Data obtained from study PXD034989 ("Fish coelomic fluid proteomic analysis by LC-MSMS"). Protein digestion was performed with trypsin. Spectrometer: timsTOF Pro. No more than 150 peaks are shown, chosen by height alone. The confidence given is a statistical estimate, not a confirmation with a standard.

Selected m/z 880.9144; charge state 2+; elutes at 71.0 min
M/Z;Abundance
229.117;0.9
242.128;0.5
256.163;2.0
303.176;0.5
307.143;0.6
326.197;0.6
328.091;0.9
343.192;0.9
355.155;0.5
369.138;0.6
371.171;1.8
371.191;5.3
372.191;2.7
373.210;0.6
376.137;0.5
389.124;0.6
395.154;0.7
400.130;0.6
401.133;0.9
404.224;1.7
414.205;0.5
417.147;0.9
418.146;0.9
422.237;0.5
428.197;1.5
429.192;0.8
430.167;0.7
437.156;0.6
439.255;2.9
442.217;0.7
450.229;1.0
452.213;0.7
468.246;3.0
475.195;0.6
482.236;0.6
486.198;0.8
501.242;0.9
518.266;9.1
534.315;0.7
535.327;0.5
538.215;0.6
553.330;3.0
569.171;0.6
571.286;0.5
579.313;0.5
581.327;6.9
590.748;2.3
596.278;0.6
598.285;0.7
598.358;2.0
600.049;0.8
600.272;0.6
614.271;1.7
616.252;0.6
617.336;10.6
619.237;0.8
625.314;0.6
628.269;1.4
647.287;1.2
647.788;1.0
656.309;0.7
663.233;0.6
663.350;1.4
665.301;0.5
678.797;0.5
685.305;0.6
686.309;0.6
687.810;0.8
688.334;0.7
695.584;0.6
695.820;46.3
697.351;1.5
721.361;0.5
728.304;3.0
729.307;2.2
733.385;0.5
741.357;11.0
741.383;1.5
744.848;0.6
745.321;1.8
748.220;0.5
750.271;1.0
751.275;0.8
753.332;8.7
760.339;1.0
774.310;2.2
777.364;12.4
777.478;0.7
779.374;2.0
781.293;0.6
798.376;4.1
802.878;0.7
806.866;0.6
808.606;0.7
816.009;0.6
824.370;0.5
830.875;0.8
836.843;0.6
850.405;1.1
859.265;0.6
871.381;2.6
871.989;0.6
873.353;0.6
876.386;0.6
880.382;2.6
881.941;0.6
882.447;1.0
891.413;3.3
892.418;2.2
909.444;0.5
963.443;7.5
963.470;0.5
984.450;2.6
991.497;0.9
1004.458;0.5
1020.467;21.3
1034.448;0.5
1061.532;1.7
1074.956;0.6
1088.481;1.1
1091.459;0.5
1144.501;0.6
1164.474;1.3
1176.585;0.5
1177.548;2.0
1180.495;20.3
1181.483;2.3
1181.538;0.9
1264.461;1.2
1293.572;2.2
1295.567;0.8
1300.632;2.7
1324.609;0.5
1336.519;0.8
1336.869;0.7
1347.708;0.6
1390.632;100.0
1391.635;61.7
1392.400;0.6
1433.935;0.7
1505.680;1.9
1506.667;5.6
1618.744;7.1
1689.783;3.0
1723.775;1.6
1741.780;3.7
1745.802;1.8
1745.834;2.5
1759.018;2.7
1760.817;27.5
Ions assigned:
303.18 y2 +QR
404.22 y3 +T
518.27 y4 +N
617.34 y5 +V
777.36 y6 +C(cam)
963.44 y7 +W
1020.47 y8 +G
1180.50 y9 +C(cam)
590.75 y9++
1293.57 y10 +L
647.29 y10++
1390.63 y11 +P
695.82 y11++
753.33 y12++ +D
1618.74 y13 +L
1689.78 y14 +A
256.16 b3 +AAL
371.19 b4 +D
468.25 b5 +P
581.33 b6 +L
741.36 b7 +C(cam)
798.38 b8 +G
984.45 b9 +W
501.24 y4-NH3
760.34 y6-NH3
450.23 b5-H2O
553.33 a6
1760.82 parent
229.12 internal-LD
371.17 internal-PLC(cam)
428.20 internal-PLC(cam)G
439.26 internal-LDPL
475.20 internal-C(cam)VNT
486.20 internal-DPLC(cam)
614.27 internal-PLC(cam)GW
372.19 b4 iso1
647.79 y10++ iso1
1391.64 y11 iso1
Peptide: AALDPLC(cam)GWC(cam)VNTQR (confident, 99%)
Elemental formula: C74H117N23O23S2; Theoretical neutral mass: 1759.8134 Da; Precursor error: +0.5 ppm; Bond coverage: 13 of 14; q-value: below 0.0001; Order taken from the database: Q14-R15